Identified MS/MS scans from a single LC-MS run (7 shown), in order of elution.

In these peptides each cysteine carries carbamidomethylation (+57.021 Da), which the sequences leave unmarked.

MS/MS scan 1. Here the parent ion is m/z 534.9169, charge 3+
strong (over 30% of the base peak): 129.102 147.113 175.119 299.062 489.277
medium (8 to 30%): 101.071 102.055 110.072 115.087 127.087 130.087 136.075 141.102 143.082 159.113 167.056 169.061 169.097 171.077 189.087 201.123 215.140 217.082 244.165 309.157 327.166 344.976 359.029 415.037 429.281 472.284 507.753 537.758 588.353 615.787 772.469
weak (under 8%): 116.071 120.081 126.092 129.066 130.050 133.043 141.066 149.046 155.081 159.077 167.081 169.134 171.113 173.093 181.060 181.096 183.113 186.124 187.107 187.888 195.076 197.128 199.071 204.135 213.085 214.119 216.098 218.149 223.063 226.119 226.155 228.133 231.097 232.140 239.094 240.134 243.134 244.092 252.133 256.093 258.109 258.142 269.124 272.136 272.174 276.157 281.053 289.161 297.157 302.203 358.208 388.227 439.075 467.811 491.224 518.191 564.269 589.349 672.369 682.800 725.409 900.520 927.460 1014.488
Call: EGSVSESSDHVTVGGR 0.99
Modified residues: none
Molecular formula: C63H103N21O28
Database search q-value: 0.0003
Ion assignments: [(102.055, "a1"), (110.072, "H immonium"), (159.077, "a2"), (169.061, "b2-H2O"), (175.119, "y1"), (214.119, "VGG internal"), (232.140, "y2"), (240.134, "TVG-H2O internal"), (256.093, "b3-H2O"), (258.142, "TVG internal"), (272.136, "y3-NH3"), (289.161, "y3"), (388.227, "y4"), (489.277, "y5"), (507.753, "y10 2+"), (588.353, "y6"), (615.787, "y12 2+"), (725.409, "y7"), (927.460, "y9"), (1014.488, "y10")]

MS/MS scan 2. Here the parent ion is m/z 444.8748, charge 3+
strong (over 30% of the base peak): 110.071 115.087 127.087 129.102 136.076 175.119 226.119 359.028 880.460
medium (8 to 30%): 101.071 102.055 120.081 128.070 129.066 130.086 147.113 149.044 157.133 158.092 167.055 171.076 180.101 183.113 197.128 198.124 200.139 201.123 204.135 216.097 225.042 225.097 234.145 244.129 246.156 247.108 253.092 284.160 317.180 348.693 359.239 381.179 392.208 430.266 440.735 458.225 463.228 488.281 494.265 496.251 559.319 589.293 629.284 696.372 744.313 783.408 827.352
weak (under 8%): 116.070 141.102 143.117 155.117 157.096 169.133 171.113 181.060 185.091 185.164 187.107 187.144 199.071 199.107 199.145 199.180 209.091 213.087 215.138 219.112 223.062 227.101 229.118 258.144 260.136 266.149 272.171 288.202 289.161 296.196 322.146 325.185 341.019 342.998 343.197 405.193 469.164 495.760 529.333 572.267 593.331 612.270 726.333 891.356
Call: TNLLM[+15.9949]DSHEEK 0.90
Modified residues: oxidation on M5
Molecular formula: C54H89N15O22S
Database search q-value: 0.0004
Ion assignments: [(102.055, "E immonium"), (110.071, "H immonium"), (129.102, "y1-H2O"), (130.086, "y1-NH3"), (147.113, "y1"), (199.071, "b2-NH3"), (216.097, "b2"), (258.144, "y2-H2O"), (405.193, "y3"), (572.267, "b5-NH3"), (589.293, "b5"), (612.270, "y5-NH3"), (629.284, "y5"), (744.313, "y6"), (827.352, "y7-CH4SO"), (891.356, "y7")]
Probably mixed in: LDPQPSHAELAR [z=3] - y1 175.119, b2 229.118, y2 246.156, y3 359.239, y4 488.281, y5 559.319, y6 696.372, y7 783.408, y8 880.460

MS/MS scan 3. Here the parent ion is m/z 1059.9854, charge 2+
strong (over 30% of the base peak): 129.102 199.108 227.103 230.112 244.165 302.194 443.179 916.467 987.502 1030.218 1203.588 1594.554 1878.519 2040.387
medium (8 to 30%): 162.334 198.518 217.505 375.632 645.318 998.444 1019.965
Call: GVPETDTSETDAASLGTDQPK 0.90
Modified residues: none
Molecular formula: C86H139N23O39
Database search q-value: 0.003
Ion assignments: [(129.102, "a2"), (230.112, "AAS internal"), (244.165, "y2"), (443.179, "PETD internal"), (645.318, "y6"), (916.467, "y9"), (987.502, "y10"), (1203.588, "y12")]

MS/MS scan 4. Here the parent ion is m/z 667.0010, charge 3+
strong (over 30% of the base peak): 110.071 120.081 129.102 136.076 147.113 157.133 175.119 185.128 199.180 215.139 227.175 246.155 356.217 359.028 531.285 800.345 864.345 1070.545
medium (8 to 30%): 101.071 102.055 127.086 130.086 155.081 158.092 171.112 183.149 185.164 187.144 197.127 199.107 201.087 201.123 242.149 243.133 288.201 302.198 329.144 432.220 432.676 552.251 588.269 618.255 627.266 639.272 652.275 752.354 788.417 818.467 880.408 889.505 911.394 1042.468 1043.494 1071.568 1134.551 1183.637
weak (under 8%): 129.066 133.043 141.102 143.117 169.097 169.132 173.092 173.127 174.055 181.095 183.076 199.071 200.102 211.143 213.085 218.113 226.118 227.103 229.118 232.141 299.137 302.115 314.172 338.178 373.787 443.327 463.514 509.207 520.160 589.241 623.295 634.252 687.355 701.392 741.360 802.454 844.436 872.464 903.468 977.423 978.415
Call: IAEVDSHIGAAM[+15.9949]SGLVADAR 0.99
Modified residues: oxidation on M12
Molecular formula: C83H139N25O30S
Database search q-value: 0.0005
Ion assignments: [(102.055, "E immonium"), (110.071, "H immonium"), (157.133, "a2"), (158.092, "y1-NH3"), (175.119, "y1"), (181.095, "y3 2+"), (185.128, "b2"), (200.102, "GAA internal"), (242.149, "IGA internal"), (246.155, "y2"), (314.172, "b3"), (432.220, "y4"), (531.285, "y5"), (701.392, "y7"), (752.354, "b7"), (788.417, "y8"), (1134.551, "y12"), (1183.637, "y13-CH4SO")]

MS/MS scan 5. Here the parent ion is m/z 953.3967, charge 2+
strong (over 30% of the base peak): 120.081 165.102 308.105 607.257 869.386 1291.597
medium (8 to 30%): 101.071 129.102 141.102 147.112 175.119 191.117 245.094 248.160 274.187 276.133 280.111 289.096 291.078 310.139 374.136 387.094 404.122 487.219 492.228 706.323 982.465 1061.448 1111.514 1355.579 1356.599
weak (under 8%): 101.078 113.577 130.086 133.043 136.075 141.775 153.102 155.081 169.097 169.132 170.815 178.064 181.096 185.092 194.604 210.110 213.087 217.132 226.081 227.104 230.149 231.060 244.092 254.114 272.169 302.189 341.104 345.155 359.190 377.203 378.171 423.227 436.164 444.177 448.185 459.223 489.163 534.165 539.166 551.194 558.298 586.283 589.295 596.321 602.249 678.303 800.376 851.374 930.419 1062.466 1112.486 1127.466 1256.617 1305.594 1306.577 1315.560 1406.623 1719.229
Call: FCQDPM[+15.9949]EIYVDDETK 0.99
Modified residues: oxidation on M6
Molecular formula: C81H120N18O31S2
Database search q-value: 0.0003
Ion assignments: [(101.071, "Q immonium"), (120.081, "F immonium"), (129.102, "y1-H2O"), (130.086, "y1-NH3"), (133.043, "C(cam) immonium"), (136.075, "Y immonium"), (147.112, "y1"), (185.092, "DP-CO internal"), (213.087, "DP internal"), (230.149, "y2-H2O"), (231.060, "DD internal"), (244.092, "QD internal"), (245.094, "PM[+15.9949] internal"), (248.160, "y2"), (280.111, "a2"), (289.096, "CQ internal"), (308.105, "b2"), (359.190, "y3-H2O"), (374.136, "PM[+15.9949]E internal"), (377.203, "y3"), (404.122, "CQD internal"), (436.164, "b3"), (487.219, "PM[+15.9949]EI internal"), (489.163, "DPM[+15.9949]E internal"), (492.228, "y4"), (534.165, "b4-NH3"), (551.194, "b4"), (607.257, "y5"), (678.303, "y11 2+"), (706.323, "y6"), (851.374, "y7-H2O"), (869.386, "y7"), (982.465, "y8"), (1111.514, "y9"), (1291.597, "y11-CH4SO"), (1406.623, "y12-CH4SO")]

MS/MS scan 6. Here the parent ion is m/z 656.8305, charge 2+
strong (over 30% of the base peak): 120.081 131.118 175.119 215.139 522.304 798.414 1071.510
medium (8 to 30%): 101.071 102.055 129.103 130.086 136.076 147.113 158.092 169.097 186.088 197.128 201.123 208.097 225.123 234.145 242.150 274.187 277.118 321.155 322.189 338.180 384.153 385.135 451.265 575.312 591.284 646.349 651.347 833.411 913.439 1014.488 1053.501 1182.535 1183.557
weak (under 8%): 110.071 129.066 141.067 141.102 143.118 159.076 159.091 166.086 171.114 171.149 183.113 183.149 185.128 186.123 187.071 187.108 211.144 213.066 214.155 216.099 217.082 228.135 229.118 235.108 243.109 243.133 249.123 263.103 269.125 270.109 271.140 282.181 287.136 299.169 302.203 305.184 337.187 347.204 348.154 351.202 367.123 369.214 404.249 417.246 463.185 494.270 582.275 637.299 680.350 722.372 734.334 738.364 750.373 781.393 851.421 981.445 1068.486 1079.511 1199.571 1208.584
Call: IQGTDFEALYR 0.99
Modified residues: none
Molecular formula: C59H89N15O19
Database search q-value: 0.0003
Ion assignments: [(101.071, "Q immonium"), (102.055, "E immonium"), (120.081, "F immonium"), (136.076, "Y immonium"), (141.067, "GT-H2O internal"), (158.092, "y1-NH3"), (159.076, "GT internal"), (175.119, "y1"), (185.128, "AL internal"), (186.088, "QG internal"), (214.155, "a2"), (217.082, "TD internal"), (225.123, "b2-NH3"), (235.108, "DF-CO internal"), (242.150, "b2"), (249.123, "FE-CO internal"), (263.103, "DF internal"), (269.125, "QGT-H2O internal"), (277.118, "FE internal"), (287.136, "QGT internal"), (299.169, "b3"), (321.155, "y2-NH3"), (338.180, "y2"), (348.154, "FEA internal"), (451.265, "y3"), (463.185, "DFEA internal"), (522.304, "y4"), (591.284, "y10-H2O 2+"), (651.347, "y5"), (781.393, "y6-NH3"), (798.414, "y6"), (913.439, "y7"), (1014.488, "y8"), (1053.501, "y9-H2O"), (1071.510, "y9"), (1182.535, "y10-NH3"), (1199.571, "y10")]

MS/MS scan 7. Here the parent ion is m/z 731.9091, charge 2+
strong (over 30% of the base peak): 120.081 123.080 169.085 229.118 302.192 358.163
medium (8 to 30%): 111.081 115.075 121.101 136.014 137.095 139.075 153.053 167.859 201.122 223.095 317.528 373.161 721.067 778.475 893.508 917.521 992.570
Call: VEELVDLLTYIR 0.90
Modified residues: none
Molecular formula: C67H111N15O21
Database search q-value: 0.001
Ion assignments: [(201.122, "a2"), (229.118, "b2"), (358.163, "b3"), (778.475, "y6"), (893.508, "y7"), (992.570, "y8")]

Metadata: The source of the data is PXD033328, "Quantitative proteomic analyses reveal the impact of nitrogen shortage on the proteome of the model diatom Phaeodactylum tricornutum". Sampled organism(s): Phaeodactylum tricornutum. Experimental condition: strain: Pt1 CCMP2561; material: cells; time: 7 days. Digestion protease: trypsin. Mass spectrometer Q Exactive HF, fragmentation HCD.